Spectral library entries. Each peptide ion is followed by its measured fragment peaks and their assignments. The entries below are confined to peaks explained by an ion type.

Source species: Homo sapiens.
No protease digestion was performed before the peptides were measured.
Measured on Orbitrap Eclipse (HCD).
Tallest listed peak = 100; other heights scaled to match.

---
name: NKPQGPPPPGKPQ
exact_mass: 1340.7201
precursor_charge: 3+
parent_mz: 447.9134
x: [147.08,226.12,227.10,244.13,283.18,303.16,360.70,508.26,525.28,526.30,623.35,720.41]
y: [25,21,16,100,15,16,15,33,41,61,57,27]
ion: ["y1","b2-NH3","y2-NH3","y2","int. PGK","b6-NH3^2+","y7^2+","b5-NH3","b5","y5","y6","y7"]
ID confidence: 99%

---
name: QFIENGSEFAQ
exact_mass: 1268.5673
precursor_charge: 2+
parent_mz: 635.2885
x: [120.08,130.05,147.08,201.09,218.11,219.11,243.13,248.14,258.12,276.13,372.19,389.22,500.25,518.26,672.31,758.34,759.33,887.39,905.40,1034.45]
y: [61,68,100,15,43,6,5,10,10,15,13,7,5,8,14,9,8,16,20,9]
ion: ["Imm-F","y1-NH3","y1","y2-NH3","y2","int. FA","int. IE","a2","b2-H2O","b2","b3-NH3","b3","b4-H2O","b4","b6-NH3","b7-H2O","b7-NH3","b8-H2O","b8","b9-H2O"]
ID confidence: 99%